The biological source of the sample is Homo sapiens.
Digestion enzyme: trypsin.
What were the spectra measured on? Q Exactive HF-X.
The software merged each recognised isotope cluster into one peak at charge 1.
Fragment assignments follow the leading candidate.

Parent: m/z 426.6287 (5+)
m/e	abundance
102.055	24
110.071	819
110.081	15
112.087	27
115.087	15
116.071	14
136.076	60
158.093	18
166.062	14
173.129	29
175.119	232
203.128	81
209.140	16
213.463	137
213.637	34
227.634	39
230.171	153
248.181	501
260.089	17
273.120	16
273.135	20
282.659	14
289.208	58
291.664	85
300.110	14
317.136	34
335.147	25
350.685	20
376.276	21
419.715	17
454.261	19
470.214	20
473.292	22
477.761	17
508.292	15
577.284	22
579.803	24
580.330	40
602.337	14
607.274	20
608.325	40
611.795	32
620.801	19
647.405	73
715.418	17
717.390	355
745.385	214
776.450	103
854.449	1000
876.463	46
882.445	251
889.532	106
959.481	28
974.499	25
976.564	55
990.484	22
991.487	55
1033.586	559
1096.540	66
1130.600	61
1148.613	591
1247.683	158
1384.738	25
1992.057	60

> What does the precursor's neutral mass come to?
2128.107 Da, from (m/z − 1.00728) × 5.

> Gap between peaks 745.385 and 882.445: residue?
The separation is 137.060, consistent with histidine (H) at residue mass 137.059.

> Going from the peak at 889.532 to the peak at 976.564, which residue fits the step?
Here the gap is 87.032, a match for serine (S) with its residue mass of 87.032.

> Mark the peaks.
175.12  y(1)
647.41  y(3)
776.45  y(4)
889.53  y(5)
976.56  y(6)
1033.59  y(7)
1148.61  y(8)
1247.68  y(9)
1384.74  y(10)
454.26  b(2)
227.63  b(2)(2+)
291.66  b(3)(2+)
745.39  b(4)
882.45  b(5)
1096.54  b(7)
577.28  b(8)(2+)
620.80  b(9)(2+)
158.09  y(1)-NH3
273.12  y(2)-NH3
508.29  y(7)-H2O(2+)
1130.60  y(8)-H2O
282.66  b(3)-H2O(2+)
611.80  b(9)-H2O(2+)
717.39  a(4)
854.45  a(5)
260.09  int. DGS
473.29  int. K(+229.16)D
602.34  int. EK(+229.16)D
715.42  int. LEK(+229.16)D
102.06  imm E
110.07  imm H
112.09  imm R-NH3
136.08  imm Y
230.17  whole tag

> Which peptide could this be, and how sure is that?
(+229.16)-HSQYHVDGSLEK(+229.16)DR - 99%

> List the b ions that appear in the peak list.
b2, b3, b4, b5, b7, b8 and b9.

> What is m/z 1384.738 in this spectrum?
The ion observed at m/z 1384.738 is y(10). It represents the last 10 residues (HVDGSLEKDR), charge 1+.